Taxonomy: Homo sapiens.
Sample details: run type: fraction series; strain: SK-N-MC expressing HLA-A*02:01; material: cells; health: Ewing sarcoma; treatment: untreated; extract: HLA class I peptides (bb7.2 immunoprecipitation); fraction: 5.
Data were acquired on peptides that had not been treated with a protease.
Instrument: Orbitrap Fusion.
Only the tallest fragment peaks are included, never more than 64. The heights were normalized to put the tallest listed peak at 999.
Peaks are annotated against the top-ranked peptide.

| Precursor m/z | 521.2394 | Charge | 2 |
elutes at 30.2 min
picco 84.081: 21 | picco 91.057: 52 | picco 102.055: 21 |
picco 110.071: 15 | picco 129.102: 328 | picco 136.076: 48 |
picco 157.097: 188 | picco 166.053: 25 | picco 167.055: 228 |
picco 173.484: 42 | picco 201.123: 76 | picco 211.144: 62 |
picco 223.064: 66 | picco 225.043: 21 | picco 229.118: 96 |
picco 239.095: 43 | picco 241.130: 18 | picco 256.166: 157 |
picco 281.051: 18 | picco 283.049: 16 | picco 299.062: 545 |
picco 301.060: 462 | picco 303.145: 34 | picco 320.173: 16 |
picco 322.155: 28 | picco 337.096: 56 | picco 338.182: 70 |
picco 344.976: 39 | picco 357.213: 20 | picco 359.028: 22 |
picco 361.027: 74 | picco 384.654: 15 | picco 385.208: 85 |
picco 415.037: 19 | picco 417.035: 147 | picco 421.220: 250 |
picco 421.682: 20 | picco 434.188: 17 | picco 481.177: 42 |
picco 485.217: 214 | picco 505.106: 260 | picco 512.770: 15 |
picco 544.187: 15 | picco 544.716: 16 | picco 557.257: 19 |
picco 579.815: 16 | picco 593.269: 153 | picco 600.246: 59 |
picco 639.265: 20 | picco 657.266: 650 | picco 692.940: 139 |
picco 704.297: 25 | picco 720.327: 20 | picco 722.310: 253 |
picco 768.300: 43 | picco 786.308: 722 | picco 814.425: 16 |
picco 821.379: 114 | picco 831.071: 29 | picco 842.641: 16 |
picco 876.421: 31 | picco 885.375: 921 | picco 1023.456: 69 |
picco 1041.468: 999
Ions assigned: 166.053 y1 +M[+15.9949], 322.155 y2 +R, 485.217 y3 +Y, 600.246 y4 +D, 657.266 y5 +G, 786.308 y6 +E, 885.375 y7 +V, 157.097 b2 +GV, 256.166 b3 +V, 385.208 b4 +E, 557.257 b6 +GD, 720.327 b7 +Y, 876.421 b8 +R, 421.220 y3-CH4SO, 593.269 y5-CH4SO, 722.310 y6-CH4SO, 768.300 y6-H2O, 384.654 y6-H2O^2, 821.379 y7-CH4SO, 434.188 y7-H2O^2, 129.102 a2, 357.213 a4, 1041.468 prec, 201.123 internal-VE-CO, 229.118 internal-VE, 320.173 internal-YR, 102.055 Imm-E, 136.076 Imm-Y
Assignment: GVVEGDYRM[+15.9949] [99%]
Modifications: oxidation on M9; Precursor error: +4.4 ppm; Explained intensity: 67%; Backbone bonds with an ion: 7 of 8; Taxon: Homo sapiens; Measured neutral mass: 1040.464 Da